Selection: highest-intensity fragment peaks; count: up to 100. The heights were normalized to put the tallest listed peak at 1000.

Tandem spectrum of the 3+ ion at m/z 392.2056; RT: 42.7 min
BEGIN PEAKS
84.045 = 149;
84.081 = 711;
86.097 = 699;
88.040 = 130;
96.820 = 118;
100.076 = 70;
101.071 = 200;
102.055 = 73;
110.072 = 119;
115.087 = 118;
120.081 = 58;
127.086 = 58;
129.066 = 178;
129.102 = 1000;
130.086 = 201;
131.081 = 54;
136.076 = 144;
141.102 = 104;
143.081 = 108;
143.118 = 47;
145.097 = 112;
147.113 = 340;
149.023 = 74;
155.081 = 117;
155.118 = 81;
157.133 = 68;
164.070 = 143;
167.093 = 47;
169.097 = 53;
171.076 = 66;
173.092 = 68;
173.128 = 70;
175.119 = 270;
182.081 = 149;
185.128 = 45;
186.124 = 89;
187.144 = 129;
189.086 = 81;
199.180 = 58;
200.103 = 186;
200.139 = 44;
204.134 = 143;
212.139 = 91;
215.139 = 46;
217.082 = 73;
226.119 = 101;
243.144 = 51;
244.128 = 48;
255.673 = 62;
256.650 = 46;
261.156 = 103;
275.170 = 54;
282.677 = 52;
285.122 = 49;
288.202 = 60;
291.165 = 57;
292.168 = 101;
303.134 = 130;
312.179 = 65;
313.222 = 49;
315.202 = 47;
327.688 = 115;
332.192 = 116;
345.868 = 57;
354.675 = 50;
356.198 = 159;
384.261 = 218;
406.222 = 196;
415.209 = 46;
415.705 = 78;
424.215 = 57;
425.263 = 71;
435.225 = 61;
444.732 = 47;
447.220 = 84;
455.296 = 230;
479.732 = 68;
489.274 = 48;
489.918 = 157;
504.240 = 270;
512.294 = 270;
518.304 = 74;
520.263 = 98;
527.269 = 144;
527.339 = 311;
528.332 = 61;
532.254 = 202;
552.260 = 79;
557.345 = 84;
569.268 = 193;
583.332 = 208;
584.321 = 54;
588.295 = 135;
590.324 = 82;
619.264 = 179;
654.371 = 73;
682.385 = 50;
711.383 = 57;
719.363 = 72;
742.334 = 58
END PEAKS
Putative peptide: KALAATDGDANK
Match probability: 0.99
Modifications: none
Formula: C48H83N15O19
Theoretical neutral mass: 1173.5990 Da
Explained intensity: 36%
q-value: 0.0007
Fragment annotation:
84.08 → Imm-K-NH3
86.10 → Imm-L/I
88.04 → Imm-D
129.10 → y_1-H2O
130.09 → y_1-NH3
131.08 → y_2++
147.11 → y_1
200.14 → b_2
243.14 → y_2-H2O
244.13 → y_2-NH3
261.16 → y_2
313.22 → b_3
332.19 → y_3
384.26 → b_4
447.22 → y_4
455.30 → b_5
504.24 → y_5
619.26 → y_6

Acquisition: Sample conditions: organism: Synechococcus; treatment: cyanophage infection. Cleavage enzyme: trypsin. Acquisition details: instrument Q Exactive, fragmentation HCD.